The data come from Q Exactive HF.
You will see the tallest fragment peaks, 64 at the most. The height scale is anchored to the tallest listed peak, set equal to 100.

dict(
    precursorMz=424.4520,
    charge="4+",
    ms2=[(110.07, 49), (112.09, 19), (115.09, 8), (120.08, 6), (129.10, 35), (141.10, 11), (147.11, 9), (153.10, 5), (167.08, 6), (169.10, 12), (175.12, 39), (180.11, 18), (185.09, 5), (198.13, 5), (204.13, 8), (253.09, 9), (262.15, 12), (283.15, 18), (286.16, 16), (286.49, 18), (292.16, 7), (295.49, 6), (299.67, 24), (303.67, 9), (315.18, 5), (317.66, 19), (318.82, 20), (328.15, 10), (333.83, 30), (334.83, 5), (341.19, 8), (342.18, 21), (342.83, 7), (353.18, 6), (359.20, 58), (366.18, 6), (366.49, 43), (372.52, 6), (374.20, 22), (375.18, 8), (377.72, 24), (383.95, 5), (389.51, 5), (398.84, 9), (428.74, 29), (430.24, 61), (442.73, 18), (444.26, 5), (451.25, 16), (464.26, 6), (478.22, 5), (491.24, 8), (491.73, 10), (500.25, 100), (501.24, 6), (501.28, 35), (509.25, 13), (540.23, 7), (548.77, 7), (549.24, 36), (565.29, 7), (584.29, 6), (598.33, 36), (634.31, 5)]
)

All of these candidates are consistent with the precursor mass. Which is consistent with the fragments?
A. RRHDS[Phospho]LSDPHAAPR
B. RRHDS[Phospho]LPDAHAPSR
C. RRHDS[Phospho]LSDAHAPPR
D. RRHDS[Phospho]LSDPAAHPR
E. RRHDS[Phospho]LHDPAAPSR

Which one? E, RRHDS[Phospho]LHDPAAPSR. Match counts for b and y ions: 3 for A, 7 for B, 3 for C, 3 for D and 14 for E.

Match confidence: 99%
Assigned peaks:
b8-H3PO4++ 500.25
y4 430.24
y3 359.20
imm. H 110.07
b8+++ 366.49
y1 175.12
b8++ 549.24
y6 598.33
y5 501.28
y6++ 299.67
b6-H3PO4++ 374.20
y3-NH3 342.18
imm. R-NH3 112.09
b5-H3PO4++ 317.66
y3++ 180.11
b7-H3PO4++ 442.73
b4++ 283.15
int. PA 169.10
y2 262.15
int. PA-CO 141.10
b7+++ 328.15
b9+++ 398.84
int. HD 253.09
y3-H2O 341.19
b4 565.29
b9-H3PO4++ 548.77
b8-H2O++ 540.23
b10-H3PO4++ 584.29
int. LHD 366.18
int. PS-H2O 167.08
int. PS 185.09